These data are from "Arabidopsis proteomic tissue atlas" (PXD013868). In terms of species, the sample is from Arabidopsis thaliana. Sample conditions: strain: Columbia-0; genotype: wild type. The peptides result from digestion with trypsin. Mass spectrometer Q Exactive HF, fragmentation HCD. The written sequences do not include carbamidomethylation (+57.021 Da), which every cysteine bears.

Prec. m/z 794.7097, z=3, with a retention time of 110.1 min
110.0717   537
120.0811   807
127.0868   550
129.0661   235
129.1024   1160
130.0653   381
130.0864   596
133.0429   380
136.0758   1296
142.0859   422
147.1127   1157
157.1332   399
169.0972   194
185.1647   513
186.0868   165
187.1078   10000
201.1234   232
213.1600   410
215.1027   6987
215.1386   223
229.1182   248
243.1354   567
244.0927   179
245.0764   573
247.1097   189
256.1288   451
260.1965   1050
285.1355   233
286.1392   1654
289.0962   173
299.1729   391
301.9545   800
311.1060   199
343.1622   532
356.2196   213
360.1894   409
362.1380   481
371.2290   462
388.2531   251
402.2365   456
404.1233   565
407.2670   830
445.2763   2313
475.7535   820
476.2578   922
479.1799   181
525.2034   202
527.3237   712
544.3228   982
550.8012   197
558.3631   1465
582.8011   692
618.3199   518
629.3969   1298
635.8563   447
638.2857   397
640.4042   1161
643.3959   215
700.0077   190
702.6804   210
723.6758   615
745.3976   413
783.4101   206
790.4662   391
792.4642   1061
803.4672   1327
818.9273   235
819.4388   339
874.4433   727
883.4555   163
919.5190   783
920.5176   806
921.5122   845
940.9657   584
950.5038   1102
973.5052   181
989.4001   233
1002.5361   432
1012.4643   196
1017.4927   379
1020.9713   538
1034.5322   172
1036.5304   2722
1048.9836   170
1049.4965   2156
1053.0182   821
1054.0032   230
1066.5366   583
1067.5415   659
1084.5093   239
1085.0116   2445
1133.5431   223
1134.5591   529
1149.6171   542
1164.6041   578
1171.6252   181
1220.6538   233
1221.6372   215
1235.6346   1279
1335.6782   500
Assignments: a2 (187.1078) | b2 (215.1027) | b3 (286.1392) | y1-H2O (129.1024) | y1 (147.1127) | y2 (260.1965) | y4 (544.3228) | y3 (407.2670) | imm(F) (120.0811) | y14-NH3²⁺ (874.4433) | y8 isotope (1067.5415) | y1-NH3 (130.0864) | y8 (1066.5366) | int. AGCD (404.1233) | imm(H) (110.0717) | b4 (343.1622) | y8-CH4SO (1002.5361) | y6 (790.4662) | imm(C(cam)) (133.0429) | y18²⁺ (1084.5093) | y5 (643.3959) | int. AGC (289.0962) | y17²⁺ (1048.9836)
Possible identities: {"DVAGCDEAKQEIM[+15.9949]EFVHFLK": "almost certain, 99%"}
PTMs: oxidation on M13
Elemental formula: C104H160N26O34S2
Calculated mass: 2381.1032 Da
Precursor mass error: +1.7 ppm
Intensity explained: 40%
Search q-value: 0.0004
Neutral mass: 2381.107 Da
Order not fixed by the main ion series: D1-V2, C5-I12, M13-E14
Probable second peptide in the scan: KGIEVLYM[+15.9949]VDAIDEYAIGQLK/3 at m/z 795.42, with y3 (388.2531) | y4 (445.2763) | y5 (558.3631) | y6 (629.3969) | b6 (640.4042) | y7 (792.4642) | b7 (803.4672) | b8 (950.5038) | y9 (1036.5304) | y10 (1149.6171) | b10 (1164.6041) | y11 (1220.6538) | b11 (1235.6346) | y12 (1335.6782)